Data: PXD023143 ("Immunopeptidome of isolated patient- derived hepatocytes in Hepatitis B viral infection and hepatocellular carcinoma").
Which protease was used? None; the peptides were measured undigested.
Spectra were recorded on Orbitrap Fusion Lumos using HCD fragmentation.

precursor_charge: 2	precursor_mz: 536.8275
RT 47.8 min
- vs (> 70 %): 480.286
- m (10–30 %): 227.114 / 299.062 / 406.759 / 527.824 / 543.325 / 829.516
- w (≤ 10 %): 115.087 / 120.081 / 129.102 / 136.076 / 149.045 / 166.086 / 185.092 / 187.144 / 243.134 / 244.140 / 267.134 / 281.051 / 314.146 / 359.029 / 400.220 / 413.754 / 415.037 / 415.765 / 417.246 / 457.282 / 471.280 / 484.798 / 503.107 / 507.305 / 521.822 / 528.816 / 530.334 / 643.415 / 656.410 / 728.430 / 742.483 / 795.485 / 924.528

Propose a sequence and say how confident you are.
  SRSVIIREL (99%)

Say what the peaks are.
m/z 227.114: b2-NH3
m/z 243.134: y2-H2O
m/z 244.140: b2
m/z 314.146: b3-NH3
m/z 400.220: y3-NH3
m/z 406.759: b7++
m/z 417.246: y3
m/z 471.280: b8++
m/z 484.798: y8-NH3++
m/z 527.824: precursor-H2O++
m/z 530.334: y4
m/z 543.325: b5
m/z 643.415: y5
m/z 656.410: b6
m/z 742.483: y6
m/z 795.485: b7-NH3
m/z 829.516: y7
m/z 924.528: b8-NH3